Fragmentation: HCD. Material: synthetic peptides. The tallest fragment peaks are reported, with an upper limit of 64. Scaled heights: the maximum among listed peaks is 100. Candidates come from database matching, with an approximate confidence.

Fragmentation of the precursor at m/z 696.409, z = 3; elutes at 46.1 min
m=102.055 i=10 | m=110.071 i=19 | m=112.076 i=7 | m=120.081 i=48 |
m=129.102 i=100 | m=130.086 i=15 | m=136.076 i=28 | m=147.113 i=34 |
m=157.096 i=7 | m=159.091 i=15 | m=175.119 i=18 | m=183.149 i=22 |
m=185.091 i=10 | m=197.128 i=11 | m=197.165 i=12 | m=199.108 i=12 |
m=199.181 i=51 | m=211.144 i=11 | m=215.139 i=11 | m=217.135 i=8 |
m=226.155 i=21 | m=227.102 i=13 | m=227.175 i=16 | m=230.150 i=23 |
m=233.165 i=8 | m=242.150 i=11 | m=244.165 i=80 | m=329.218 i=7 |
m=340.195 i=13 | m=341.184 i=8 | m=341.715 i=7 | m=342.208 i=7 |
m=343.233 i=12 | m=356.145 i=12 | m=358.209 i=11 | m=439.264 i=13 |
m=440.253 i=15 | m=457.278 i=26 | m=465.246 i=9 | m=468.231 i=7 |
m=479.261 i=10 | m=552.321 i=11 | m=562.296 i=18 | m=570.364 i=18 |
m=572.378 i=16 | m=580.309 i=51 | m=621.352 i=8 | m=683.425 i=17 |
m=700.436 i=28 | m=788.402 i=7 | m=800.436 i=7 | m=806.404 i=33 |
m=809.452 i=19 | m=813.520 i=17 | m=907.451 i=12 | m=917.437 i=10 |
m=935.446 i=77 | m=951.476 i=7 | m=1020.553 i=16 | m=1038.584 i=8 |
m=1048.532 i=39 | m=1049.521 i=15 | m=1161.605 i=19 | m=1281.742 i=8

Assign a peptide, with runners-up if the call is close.
LLPPLGNTPEELIQTKVPK [99%]

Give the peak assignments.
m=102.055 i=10 [imm. E] | m=110.071 i=19 [n/a] | m=112.076 i=7 [n/a] | m=120.081 i=48 [n/a] |
m=129.102 i=100 [y1-H2O+] | m=130.086 i=15 [y1-NH3+] | m=136.076 i=28 [n/a] | m=147.113 i=34 [y1+] |
m=157.096 i=7 [n/a] | m=159.091 i=15 [n/a] | m=175.119 i=18 [n/a] | m=183.149 i=22 [n/a] |
m=185.091 i=10 [n/a] | m=197.128 i=11 [n/a] | m=197.165 i=12 [n/a] | m=199.108 i=12 [n/a] |
m=199.181 i=51 [a2+] | m=211.144 i=11 [n/a] | m=215.139 i=11 [n/a] | m=217.135 i=8 [n/a] |
m=226.155 i=21 [y2-H2O+] | m=227.102 i=13 [n/a] | m=227.175 i=16 [b2+] | m=230.150 i=23 [n/a] |
m=233.165 i=8 [n/a] | m=242.150 i=11 [n/a] | m=244.165 i=80 [y2+] | m=329.218 i=7 [internal-TKV] |
m=340.195 i=13 [internal-QTK-H2O] | m=341.184 i=8 [n/a] | m=341.715 i=7 [y6-H2O++] | m=342.208 i=7 [y6-NH3++] |
m=343.233 i=12 [y3+] | m=356.145 i=12 [internal-PEE] | m=358.209 i=11 [internal-QTK] | m=439.264 i=13 [n/a] |
m=440.253 i=15 [n/a] | m=457.278 i=26 [internal-QTKV] | m=465.246 i=9 [n/a] | m=468.231 i=7 [n/a] |
m=479.261 i=10 [internal-PPLGN] | m=552.321 i=11 [n/a] | m=562.296 i=18 [n/a] | m=570.364 i=18 [n/a] |
m=572.378 i=16 [y5+] | m=580.309 i=51 [internal-PPLGNT] | m=621.352 i=8 [n/a] | m=683.425 i=17 [n/a] |
m=700.436 i=28 [y6+] | m=788.402 i=7 [n/a] | m=800.436 i=7 [n/a] | m=806.404 i=33 [n/a] |
m=809.452 i=19 [n/a] | m=813.520 i=17 [y7+] | m=907.451 i=12 [n/a] | m=917.437 i=10 [n/a] |
m=935.446 i=77 [n/a] | m=951.476 i=7 [n/a] | m=1020.553 i=16 [n/a] | m=1038.584 i=8 [n/a] |
m=1048.532 i=39 [n/a] | m=1049.521 i=15 [n/a] | m=1161.605 i=19 [b11+] | m=1281.742 i=8 [y11+]

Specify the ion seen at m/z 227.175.
The peak at m/z 227.175 is the ion b2+, which here means the first 2 residues (LL), charge 1+.

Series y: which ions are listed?
y1, y2, y3, y5, y6, y7 and y11.

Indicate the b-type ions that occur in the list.
b2 and b11.